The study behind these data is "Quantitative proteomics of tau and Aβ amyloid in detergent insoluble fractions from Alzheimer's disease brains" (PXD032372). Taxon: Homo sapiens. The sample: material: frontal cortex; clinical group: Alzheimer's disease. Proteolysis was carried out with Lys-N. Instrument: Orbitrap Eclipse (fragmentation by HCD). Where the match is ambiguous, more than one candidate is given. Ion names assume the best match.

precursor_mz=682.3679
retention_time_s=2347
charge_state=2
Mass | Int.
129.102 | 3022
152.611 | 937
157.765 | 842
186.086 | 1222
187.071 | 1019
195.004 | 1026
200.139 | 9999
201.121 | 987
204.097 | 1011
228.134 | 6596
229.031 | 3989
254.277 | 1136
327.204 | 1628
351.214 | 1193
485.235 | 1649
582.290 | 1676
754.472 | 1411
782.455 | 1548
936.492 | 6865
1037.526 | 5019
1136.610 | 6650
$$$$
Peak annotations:
ion	m/z
y2	204.10
y5	485.24
y6	582.29
y9	936.49
y10	1037.53
y11	1136.61
b2	228.13
b3	327.20
b7	782.46
y2-H2O	186.09
y2-NH3	187.07
a2	200.14
Interpretation: NIVTPRTPPPSQG, 99%
PTMs: none
Chemical formula: C59H98N18O19
Theoretical neutral mass: 1362.7256 Da
Precursor mass error: -3.2 ppm
Cleavages seen: 6 of 12
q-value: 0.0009
From protein: Myelin basic protein (MBP, P02686)
Protein's organism: Homo sapiens
Neutral mass: 1362.721 Da
Specificity: one end was not made by the enzyme